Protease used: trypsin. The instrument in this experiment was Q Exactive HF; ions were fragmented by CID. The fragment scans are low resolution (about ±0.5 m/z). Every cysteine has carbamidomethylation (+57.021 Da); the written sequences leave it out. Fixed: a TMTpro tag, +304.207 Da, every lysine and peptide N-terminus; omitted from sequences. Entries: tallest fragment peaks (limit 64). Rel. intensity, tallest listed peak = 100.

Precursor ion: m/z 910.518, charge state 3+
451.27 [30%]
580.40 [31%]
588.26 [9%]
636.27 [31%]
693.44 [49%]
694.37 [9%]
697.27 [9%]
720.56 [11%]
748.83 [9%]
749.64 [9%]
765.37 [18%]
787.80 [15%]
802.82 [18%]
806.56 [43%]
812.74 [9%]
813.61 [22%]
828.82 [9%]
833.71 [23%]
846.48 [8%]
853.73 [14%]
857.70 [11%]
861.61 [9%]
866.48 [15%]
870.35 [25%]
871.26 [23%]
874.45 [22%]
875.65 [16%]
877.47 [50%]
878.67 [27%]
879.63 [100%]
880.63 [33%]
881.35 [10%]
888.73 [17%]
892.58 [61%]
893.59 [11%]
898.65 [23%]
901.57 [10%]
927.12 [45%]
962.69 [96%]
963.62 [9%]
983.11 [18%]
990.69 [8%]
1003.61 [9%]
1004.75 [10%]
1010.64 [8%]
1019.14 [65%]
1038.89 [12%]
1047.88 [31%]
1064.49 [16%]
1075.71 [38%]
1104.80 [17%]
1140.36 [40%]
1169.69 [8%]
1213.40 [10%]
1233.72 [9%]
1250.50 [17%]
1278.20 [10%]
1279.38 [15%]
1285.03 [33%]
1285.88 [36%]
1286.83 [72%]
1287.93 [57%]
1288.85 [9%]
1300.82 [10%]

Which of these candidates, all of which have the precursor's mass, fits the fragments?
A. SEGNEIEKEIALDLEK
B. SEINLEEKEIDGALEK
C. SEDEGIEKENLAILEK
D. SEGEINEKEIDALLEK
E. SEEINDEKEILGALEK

C, namely SEDEGIEKENLAILEK. The number of matched b and y ions is 12 for A, 13 for B, 23 for C, 16 for D and 13 for E.

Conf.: confident, 99%
Identified fragments: y_1 (451.27), y_2 (580.40), b_3 (636.27), y_3 (693.44), y_3 iso1 (694.37), b_8^2 (748.83), b_4 (765.37), y_4 (806.56), b_9^2 (813.61), y_9^2 (833.71), b_10-18^2 (861.61), b_10^2 (870.35), y_5 (877.47), b_11^2 (927.12), b_12^2 (962.69), y_12^2 (983.11), y_6 (990.69), b_13^2 (1019.14), y_13^2 (1047.88), b_7 (1064.49), b_14^2 (1075.71), y_7 (1104.80), b_15^2 (1140.36), y_15^2 (1169.69), y_8 (1233.72)